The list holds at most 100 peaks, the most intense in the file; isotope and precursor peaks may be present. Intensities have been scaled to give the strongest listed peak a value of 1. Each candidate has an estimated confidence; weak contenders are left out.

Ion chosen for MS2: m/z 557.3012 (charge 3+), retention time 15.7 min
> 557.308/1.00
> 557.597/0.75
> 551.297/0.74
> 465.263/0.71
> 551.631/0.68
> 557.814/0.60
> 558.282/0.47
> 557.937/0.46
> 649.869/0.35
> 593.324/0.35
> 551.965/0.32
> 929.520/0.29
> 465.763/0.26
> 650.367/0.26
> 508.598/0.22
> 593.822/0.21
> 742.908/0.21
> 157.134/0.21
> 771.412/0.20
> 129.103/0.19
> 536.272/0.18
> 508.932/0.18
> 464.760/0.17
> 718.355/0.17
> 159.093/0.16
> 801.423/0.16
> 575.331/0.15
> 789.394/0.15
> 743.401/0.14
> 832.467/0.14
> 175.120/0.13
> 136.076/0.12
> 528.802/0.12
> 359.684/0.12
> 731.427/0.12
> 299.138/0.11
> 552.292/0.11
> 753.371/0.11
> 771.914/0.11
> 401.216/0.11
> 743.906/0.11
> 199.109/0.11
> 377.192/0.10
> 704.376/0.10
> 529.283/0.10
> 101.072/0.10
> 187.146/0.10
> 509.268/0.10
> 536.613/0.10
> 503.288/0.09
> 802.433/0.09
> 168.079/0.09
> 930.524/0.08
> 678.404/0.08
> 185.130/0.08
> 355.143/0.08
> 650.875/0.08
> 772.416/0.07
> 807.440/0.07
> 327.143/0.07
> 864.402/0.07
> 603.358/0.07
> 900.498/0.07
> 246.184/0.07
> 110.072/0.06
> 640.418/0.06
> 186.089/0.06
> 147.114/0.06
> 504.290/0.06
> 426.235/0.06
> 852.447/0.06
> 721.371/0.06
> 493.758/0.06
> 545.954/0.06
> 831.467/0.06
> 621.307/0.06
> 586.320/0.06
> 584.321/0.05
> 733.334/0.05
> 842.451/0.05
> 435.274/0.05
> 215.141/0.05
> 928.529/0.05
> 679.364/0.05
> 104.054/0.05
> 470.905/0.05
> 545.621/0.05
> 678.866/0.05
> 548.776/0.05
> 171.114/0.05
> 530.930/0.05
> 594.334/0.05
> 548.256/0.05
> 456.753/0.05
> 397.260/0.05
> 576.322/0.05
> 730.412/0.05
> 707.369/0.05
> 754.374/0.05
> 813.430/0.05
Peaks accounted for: 147.114 (y1); 575.331 (y5); 704.376 (y6); 801.423 (y7); 401.216 (y7(2+)); 900.498 (y8); 528.802 (y9(2+)); 593.324 (y10(2+)); 649.869 (y11(2+)); 742.908 (y12(2+)); 771.412 (y13(2+)); 186.089 (b2); 129.103 (y1-H2O); 584.321 (y10-H2O(2+)); 168.079 (b2-H2O); 355.143 (b3-NH3); 753.371 (b6-NH3); 377.192 (b6-NH3(2+)); 852.447 (b7-NH3); 426.235 (b7-H2O(2+)); 101.072 (a1); 551.297 (p-H2O(3+)); 159.093 (immonium W); 551.631 (p-H2O(3+) M+1); 551.965 (p-H2O(3+) M+2); 593.822 (y10(2+) M+1); 650.367 (y11(2+) M+1); 754.374 (b6-NH3 M+1); 771.914 (y13(2+) M+1); 772.416 (y13(2+) M+2); 802.433 (y7 M+1)
Sequence: QGWLERVPESANRK
Reliability: 0.99
Monoisotopic mass: 1668.8696 Da
Backbone bonds with an ion: 10 of 13
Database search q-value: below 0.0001
Source protein: Transcriptional regulator Spx (DEACI_0914, A0A8S0WEM1)
Order not shown by the fragments: S10-R13
Probably co-isolated: RVESM(+15.99)NMEDKIFR/3 at m/z 557.61, with 175.120 (y1); 435.274 (y3); 678.404 (y5); 733.334 (b6); 807.440 (y6)

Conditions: Species of origin: Acididesulfobacillus acetoxydans. Sample conditions: strain: DSM 29876; material: cells; medium: anoxic basal medium with glycerol and yeast extract; time: mid-exponential phase; treatment: nitrate as electron acceptor (20 mM nitrate). Protease used: trypsin. The spectra come from Orbitrap Exploris 480, and fragmentation was by HCD.